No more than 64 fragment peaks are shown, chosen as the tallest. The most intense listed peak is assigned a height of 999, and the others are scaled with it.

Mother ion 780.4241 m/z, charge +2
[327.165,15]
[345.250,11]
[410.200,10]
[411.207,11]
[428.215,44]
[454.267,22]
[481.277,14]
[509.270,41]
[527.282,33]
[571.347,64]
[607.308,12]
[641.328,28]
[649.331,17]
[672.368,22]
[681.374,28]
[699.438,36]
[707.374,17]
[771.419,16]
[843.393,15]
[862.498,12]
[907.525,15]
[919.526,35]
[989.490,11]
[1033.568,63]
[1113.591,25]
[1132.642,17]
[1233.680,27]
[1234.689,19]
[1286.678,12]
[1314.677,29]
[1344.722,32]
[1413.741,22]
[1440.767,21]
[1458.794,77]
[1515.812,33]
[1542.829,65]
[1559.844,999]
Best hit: TPQTVNGYKPEVVK
Probability correct: 0.99
PTMs: none | Theoretical neutral mass: 1558.8355 Da | Bonds covered: 12 of 13 | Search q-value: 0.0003 | Protein: TonB-dependent receptor (CCNA_00338, A0A0H3C5N1) | Location: 503-516 | Taxon: Caulobacter vibrioides
What each peak is:
[327.165,15] [b3]
[345.250,11] [y3]
[410.200,10] [b4-H2O]
[411.207,11] [unassigned]
[428.215,44] [b4]
[454.267,22] [internal KPEV]
[481.277,14] [unassigned]
[509.270,41] [b5-H2O]
[527.282,33] [b5]
[571.347,64] [y5]
[607.308,12] [unassigned]
[641.328,28] [b6]
[649.331,17] [b12-NH3^2+]
[672.368,22] [y12-H2O^2+]
[681.374,28] [y12^2+]
[699.438,36] [y6]
[707.374,17] [b13^2+]
[771.419,16] [parent-H2O^2+]
[843.393,15] [b8-H2O]
[862.498,12] [y7]
[907.525,15] [unassigned]
[919.526,35] [y8]
[989.490,11] [b9]
[1033.568,63] [y9]
[1113.591,25] [unassigned]
[1132.642,17] [y10]
[1233.680,27] [y11]
[1234.689,19] [y11 iso1]
[1286.678,12] [a12]
[1314.677,29] [b12]
[1344.722,32] [y12-NH3]
[1413.741,22] [b13]
[1440.767,21] [y13-H2O]
[1458.794,77] [y13]
[1515.812,33] [unassigned]
[1542.829,65] [unassigned]
[1559.844,999] [parent]

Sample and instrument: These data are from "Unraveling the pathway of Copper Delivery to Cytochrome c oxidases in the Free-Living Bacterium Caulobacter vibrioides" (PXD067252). Sample source (organism): Caulobacter vibrioides NA1000. Experimental condition: strain: NA1000; material: whole cells. Proteins were cut into peptides with trypsin. Spectra from timsTOF Pro.